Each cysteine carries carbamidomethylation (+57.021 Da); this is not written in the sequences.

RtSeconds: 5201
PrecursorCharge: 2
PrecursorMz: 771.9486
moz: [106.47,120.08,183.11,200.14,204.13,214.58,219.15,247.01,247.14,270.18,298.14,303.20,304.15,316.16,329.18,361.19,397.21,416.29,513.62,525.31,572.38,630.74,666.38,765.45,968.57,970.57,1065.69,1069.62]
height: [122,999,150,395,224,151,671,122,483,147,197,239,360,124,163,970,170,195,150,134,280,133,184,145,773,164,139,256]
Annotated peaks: Imm-F at 120.08 | b3 at 361.19 | y10 at 968.57 | a2 at 219.15 | b2 at 247.14 | y6 at 572.38 | y11 at 1069.62 | y3 at 303.20 | y2 at 204.13 | PAE internal at 298.14 | y4 at 416.29 | PAEV internal at 397.21 | NIT internal at 329.18 | GVL internal at 270.18
Top hit: FVNITPAEVGVLVGK
Match probability: 0.99
Lower-ranked matches: none found
Precursor mass error: +0.6 ppm
Source protein: Profilin-1 (PFN1, P07737)
Protein positions: 40-54
Species: Homo sapiens
Precursor neutral mass: 1541.883 Da
Specificity: one end was not made by the enzyme
Residues whose order the peaks leave open: F1-V2, P6-V9, G10-V11, G14-K15

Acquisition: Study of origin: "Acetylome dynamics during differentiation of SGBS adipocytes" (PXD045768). Organism: Homo sapiens. The digesting enzyme was trypsin. MS/MS acquired on Q Exactive HF.